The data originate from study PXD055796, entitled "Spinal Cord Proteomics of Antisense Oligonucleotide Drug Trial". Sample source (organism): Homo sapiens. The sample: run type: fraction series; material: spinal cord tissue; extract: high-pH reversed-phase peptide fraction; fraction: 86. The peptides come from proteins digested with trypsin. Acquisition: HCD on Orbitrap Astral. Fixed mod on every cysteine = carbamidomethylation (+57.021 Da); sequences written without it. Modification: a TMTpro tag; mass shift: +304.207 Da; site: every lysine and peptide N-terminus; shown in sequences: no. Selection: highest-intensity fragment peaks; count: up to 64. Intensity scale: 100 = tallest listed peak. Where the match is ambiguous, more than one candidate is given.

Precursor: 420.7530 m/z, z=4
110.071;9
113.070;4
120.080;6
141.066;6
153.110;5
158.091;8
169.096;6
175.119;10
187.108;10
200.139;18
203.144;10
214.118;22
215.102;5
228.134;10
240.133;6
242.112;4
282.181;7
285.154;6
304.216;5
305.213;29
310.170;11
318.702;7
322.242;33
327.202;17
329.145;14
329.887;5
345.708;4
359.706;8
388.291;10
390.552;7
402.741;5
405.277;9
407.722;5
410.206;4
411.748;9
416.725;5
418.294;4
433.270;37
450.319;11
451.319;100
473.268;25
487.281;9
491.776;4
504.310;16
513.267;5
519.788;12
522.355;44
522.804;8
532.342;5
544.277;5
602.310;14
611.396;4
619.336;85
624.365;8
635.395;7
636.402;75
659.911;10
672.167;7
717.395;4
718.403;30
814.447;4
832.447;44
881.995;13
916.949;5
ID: QADVNLVNAK
Estimated probability: 0.99
Mods: only the fixed ones; Monoisotopic mass: 1678.9863 Da; Share of listed intensity explained: 65%; Backbone bonds with an ion: 8 of 9; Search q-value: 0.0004; Protein: D-3-phosphoglycerate dehydrogenase (PHGDH, O43175); Location: 385-394; Observed mass: 1678.983 Da; Residues the ladder does not order: L6-V7
Fragment assignments: 187.11: internal DV-CO, 200.14: internal NL-CO, 214.12: internal VN, 215.10: internal DV, 228.13: internal NL, 285.15: internal VNA, 305.21: intact tag, 318.70: y3++, 327.20: internal VNL, 329.15: internal DVN, 405.28: a1+, 433.27: b1+, 451.32: y1+, 487.28: b2-NH3+, 504.31: b2+, 522.36: y2+, 602.31: b3-NH3+, 619.34: b3+, 624.37: y9++, 636.40: y3+, 718.40: b4+, 832.45: b5+